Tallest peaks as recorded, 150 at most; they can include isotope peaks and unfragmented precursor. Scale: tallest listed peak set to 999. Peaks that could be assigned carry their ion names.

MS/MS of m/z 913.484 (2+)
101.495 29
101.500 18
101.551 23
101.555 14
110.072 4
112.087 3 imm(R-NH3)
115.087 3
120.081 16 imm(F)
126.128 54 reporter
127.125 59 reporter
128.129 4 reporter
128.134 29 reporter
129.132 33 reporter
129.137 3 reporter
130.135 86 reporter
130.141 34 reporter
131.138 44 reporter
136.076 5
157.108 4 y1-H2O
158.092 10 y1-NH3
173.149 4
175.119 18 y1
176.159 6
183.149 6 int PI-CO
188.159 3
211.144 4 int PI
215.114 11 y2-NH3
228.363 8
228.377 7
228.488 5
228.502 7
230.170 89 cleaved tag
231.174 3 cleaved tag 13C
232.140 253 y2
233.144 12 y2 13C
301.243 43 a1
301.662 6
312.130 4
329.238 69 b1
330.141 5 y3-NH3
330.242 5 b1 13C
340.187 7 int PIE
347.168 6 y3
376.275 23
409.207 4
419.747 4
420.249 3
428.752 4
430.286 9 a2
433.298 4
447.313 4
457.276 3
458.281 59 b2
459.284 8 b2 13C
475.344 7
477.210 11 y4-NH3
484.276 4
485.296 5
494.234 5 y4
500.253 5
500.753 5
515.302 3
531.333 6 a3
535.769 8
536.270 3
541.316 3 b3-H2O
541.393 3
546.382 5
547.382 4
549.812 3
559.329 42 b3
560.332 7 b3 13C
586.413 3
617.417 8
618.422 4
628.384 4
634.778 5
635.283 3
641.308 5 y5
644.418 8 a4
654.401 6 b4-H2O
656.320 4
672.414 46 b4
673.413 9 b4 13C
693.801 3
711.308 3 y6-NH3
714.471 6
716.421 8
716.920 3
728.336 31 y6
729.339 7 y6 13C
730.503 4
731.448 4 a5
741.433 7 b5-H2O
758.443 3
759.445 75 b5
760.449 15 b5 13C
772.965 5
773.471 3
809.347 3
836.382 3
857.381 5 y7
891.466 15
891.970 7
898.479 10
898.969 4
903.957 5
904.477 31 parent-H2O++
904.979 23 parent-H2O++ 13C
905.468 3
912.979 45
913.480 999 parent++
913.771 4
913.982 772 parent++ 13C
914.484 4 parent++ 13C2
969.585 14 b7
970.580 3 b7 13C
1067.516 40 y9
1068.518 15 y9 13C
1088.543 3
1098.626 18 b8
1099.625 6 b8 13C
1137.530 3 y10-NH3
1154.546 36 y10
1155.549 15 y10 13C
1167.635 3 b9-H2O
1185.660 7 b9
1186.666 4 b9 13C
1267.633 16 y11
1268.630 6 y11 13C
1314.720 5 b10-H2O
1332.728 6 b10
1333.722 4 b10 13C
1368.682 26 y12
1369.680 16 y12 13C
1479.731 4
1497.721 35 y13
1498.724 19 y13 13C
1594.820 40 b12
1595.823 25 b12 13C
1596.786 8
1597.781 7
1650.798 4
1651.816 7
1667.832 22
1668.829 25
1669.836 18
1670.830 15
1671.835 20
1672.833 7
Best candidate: [TMT6plex]-VETLSPIESFFDGR (0.99)
Elemental formula: C80[13C]4H129N18[15N]O26
Calculated monoisotopic mass: 1824.9461 Da
Matched intensity: 86%
Cleavages seen: 12 of 13
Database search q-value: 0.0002
Residues whose order the peaks leave open: P6-I7

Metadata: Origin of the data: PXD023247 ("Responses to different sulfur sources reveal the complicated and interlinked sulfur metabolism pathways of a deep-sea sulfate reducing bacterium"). The sample was prepared from Oceanidesulfovibrio marinus. Experimental condition: run type: fraction series; strain: CS1; material: cells. Enzymatic digestion was performed using trypsin. The instrument in this experiment was Q Exactive Plus; ions were fragmented by HCD.